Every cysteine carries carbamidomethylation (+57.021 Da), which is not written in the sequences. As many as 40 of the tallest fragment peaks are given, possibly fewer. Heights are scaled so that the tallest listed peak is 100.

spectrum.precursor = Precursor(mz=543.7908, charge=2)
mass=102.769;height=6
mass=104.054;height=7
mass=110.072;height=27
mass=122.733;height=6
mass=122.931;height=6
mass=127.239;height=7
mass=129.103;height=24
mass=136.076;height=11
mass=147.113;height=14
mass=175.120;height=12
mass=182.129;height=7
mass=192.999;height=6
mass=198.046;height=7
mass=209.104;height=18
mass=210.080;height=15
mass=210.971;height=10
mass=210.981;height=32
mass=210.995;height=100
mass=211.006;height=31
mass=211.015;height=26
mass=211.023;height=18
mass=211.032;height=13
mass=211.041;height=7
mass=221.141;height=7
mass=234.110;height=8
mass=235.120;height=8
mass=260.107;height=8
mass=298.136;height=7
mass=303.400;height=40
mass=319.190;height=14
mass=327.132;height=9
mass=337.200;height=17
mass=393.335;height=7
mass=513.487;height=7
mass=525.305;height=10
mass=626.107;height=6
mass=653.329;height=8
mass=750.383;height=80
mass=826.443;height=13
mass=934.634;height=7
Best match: KAHPTFTER
Assignment confidence: low
Neutral mass: 1085.567 Da
Ions assigned:
175.120,y1
653.329,y5
750.383,y6
337.200,b3
182.129,b2-H2O
319.190,b3-H2O
110.072,immonium H

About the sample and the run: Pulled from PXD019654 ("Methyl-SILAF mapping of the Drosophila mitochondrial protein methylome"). Taxon: Drosophila melanogaster. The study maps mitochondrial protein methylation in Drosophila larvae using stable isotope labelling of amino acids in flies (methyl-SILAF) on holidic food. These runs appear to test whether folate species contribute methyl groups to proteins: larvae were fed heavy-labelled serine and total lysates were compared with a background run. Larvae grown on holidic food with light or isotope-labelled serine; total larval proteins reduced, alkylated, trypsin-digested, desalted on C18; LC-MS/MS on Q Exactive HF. The digestion used trypsin. For these spectra the fragmentation method was HCD.